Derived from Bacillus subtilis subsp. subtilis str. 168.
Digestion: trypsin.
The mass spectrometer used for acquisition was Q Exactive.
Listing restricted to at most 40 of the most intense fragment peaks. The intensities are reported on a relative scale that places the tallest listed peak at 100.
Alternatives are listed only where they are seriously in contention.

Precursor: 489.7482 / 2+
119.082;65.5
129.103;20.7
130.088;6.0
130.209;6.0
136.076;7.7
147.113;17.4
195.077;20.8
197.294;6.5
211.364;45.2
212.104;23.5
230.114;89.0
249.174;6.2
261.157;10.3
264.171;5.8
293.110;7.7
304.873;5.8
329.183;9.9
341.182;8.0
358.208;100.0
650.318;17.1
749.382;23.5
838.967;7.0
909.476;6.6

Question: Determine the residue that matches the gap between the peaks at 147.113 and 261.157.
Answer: Delta = 114.044; match: asparagine (N) (residue mass 114.043).

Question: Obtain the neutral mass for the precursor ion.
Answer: Result 977.482 Da; calc: (m/z − 1.00728) × 2.

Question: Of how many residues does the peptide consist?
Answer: Residues: 8.

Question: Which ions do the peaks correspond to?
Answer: 129.10 y(1)-H2O, 130.09 y(1)-NH3, 136.08 imm. Y, 147.11 y(1), 212.10 b(2)-H2O, 230.11 b(2), 261.16 y(2), 329.18 b(3), 341.18 y(3)-NH3, 358.21 y(3), 650.32 y(5), 749.38 y(6)

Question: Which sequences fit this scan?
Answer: TQVYEPNK - very strong, 99%

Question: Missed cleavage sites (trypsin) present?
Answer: None present.